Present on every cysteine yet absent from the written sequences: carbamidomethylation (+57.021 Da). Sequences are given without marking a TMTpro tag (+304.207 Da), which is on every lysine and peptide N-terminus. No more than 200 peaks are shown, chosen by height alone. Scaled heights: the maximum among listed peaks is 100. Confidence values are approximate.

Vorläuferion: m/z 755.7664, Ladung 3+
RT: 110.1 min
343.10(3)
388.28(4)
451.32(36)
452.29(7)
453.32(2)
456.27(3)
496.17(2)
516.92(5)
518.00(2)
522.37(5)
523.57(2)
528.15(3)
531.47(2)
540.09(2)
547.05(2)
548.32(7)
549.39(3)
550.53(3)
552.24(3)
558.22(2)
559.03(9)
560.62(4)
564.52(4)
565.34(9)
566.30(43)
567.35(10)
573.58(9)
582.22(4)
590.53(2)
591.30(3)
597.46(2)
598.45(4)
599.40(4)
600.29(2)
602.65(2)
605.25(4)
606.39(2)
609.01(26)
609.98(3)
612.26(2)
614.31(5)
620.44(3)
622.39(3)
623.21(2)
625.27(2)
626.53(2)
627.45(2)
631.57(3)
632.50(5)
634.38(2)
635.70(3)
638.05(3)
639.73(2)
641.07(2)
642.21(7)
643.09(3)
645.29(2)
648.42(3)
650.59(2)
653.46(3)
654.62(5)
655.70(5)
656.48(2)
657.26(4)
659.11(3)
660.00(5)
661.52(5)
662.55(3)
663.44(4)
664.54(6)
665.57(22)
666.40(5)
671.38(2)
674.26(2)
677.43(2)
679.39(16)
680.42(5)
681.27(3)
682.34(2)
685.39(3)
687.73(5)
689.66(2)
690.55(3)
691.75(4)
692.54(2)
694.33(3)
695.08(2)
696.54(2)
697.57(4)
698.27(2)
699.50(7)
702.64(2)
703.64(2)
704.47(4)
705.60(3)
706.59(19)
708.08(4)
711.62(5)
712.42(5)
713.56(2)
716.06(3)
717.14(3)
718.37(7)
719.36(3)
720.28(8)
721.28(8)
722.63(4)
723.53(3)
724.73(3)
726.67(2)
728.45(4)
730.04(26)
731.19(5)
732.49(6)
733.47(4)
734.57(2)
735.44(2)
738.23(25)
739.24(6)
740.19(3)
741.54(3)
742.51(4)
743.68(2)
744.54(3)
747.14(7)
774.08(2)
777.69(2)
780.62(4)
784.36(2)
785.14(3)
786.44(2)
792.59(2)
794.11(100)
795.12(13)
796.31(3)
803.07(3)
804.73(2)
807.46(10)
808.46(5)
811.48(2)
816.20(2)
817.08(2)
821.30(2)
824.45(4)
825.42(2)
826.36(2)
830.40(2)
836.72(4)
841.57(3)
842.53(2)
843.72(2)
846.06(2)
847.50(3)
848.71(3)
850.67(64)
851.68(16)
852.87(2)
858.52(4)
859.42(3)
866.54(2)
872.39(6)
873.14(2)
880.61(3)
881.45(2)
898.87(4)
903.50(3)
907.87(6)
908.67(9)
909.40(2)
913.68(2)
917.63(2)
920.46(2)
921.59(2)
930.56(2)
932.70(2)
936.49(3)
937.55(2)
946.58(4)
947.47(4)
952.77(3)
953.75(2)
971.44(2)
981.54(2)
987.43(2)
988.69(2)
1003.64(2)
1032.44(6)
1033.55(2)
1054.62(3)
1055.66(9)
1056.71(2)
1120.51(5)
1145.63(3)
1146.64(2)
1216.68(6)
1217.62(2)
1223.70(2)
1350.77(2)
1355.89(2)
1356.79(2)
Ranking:
1. ELQDLELALEGALDK | 99%
Modified residues: only the fixed ones | Chemical formula: C88[13C]14H171N19[15N]4O33 | Calculated monoisotopic mass: 2264.2761 Da | Bond coverage: 9 of 14 | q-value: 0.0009 | Species: Homo sapiens | Neutral mass: 2264.277 Da | Order not fixed by the main ion series: E1-D4, E6-L7, G11-A12
Marked peaks:
y1+ +K	451.32
y2+ +D	566.30
y3+ +L	679.39
y5+ +GA	807.46
y6+ +E	936.49
y11++	738.23
b5+	903.50
b7+ +EL	1145.63
b7++	573.58
b8++ +A	609.01
b9++ +L	665.57
b10++ +E	730.04
b12++ +GA	794.11
b13++ +L	850.67
b10-H2O++ or b10-NH3++	721.28
y1+ 13C	452.29
y2+ 13C	567.35
y3+ 13C	680.42
y5+ 13C	808.46
y6+ 13C	937.55
b7+ 13C	1146.64

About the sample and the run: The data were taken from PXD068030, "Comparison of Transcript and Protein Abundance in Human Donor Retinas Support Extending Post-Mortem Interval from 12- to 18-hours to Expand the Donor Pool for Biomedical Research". The sample is from Homo sapiens. Digestion of the proteins employed trypsin. Fragment spectra were generated by CID and measured on Orbitrap Eclipse. Low-resolution MS/MS; allow 0.5 m/z on fragment masses.